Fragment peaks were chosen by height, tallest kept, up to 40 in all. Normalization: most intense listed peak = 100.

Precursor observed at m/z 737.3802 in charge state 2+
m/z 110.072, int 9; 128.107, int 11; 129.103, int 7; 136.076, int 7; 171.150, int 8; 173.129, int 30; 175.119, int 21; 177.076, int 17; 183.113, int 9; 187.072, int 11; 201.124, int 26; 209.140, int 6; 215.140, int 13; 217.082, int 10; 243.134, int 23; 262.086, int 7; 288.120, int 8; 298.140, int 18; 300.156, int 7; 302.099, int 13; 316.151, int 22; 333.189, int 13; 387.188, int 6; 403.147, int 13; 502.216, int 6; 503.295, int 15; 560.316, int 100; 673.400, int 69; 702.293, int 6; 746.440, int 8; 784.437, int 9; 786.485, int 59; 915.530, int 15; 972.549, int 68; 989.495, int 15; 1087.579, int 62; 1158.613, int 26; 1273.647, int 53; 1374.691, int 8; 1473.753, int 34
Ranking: {"VTDADGELIGGLSAR": 0.99}
Modified residues: none; Formula: C61H104N18O24; Calculated monoisotopic mass: 1472.7471 Da; Error: -0.8 ppm; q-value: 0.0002; From protein: Acetyltransferase (SRIMR7_27680, A0ABY3Z6K4); Neutral mass: 1472.746 Da
Marked peaks: 175.119 (y1+); 333.189 (y3+); 503.295 (y5+); 560.316 (y6+); 673.400 (y7+); 786.485 (y8+); 915.530 (y9+); 972.549 (y10+); 1087.579 (y11+); 1158.613 (y12+); 1273.647 (y13+); 1374.691 (y14+); 201.124 (b2+); 316.151 (b3+); 387.188 (b4+); 502.216 (b5+); 183.113 (b2-H2O+); 298.140 (b3-H2O+); 173.129 (a2+); 1473.753 (p+); 187.072 (int(DA)); 215.140 (int(EL-CO)); 217.082 (int(TD)); 243.134 (int(EL)); 288.120 (int(TDA)); 300.156 (int(GEL)); 302.099 (int(DAD)); 403.147 (int(TDAD))

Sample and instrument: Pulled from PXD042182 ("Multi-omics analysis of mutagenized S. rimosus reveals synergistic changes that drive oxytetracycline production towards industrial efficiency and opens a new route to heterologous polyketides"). The biological material was derived from Streptomyces rimosus subsp. rimosus. Sample conditions: material: cells. Digest: trypsin. These spectra were measured on Q Exactive HF. The software merged each recognised isotope cluster into one peak at charge 1.